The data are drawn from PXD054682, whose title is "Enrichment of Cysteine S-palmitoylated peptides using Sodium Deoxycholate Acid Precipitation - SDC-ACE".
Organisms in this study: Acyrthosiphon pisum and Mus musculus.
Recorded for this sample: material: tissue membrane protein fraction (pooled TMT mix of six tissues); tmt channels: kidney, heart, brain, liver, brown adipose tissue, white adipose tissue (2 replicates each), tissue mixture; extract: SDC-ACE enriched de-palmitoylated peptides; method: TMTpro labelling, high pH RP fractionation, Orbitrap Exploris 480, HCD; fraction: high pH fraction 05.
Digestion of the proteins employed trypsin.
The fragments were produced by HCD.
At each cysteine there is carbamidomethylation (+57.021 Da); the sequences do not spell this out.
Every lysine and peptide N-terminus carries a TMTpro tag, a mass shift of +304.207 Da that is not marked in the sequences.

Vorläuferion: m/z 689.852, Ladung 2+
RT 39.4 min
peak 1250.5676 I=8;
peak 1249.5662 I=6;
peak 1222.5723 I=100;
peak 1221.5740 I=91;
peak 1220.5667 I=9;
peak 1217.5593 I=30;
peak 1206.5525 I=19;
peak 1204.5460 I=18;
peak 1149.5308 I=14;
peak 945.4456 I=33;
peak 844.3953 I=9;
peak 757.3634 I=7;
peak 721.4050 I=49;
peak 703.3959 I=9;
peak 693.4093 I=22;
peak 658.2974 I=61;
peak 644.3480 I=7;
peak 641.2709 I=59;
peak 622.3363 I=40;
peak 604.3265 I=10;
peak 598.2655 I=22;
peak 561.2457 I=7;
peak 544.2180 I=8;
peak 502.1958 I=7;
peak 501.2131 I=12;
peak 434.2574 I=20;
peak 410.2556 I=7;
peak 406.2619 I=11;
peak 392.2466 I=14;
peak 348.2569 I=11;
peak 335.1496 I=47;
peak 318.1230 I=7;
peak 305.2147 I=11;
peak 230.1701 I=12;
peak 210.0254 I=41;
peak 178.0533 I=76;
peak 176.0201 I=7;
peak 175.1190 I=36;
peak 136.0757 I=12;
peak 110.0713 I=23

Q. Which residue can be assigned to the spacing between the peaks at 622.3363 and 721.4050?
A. It works out to 99.0687, which fits valine (V) (residue mass 99.0684).

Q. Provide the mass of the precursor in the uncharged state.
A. Result 1377.689 Da; calc: (m/z − 1.00728) × 2.

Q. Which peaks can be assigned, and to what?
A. 175.1190 is y1 +R | 335.1496 is y2 +C | 561.2457 is y4 +PE | 658.2974 is y5 +P | 757.3634 is y6 +V | 844.3953 is y7 +S | 945.4456 is y8 +T | 434.2574 is b1 +E | 622.3363 is b3 +TS | 721.4050 is b4 +V | 318.1230 is y2-NH3 | 544.2180 is y4-NH3 | 641.2709 is y5-NH3 | 604.3265 is b3-H2O | 703.3959 is b4-H2O | 406.2619 is a1 | 693.4093 is a4 | 305.2147 is tag ion

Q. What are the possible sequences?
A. ETSVPPECR (very high, 99%)

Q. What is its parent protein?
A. ALS2 C-terminal-like protein (Als2cl, Q60I26, Mus musculus), residues 333 to 341.

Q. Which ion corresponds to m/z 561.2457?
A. You are looking at y4 at m/z 561.2457, which corresponds to the last 4 residues (PECR), charge 1+.

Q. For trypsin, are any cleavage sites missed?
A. Count: 0.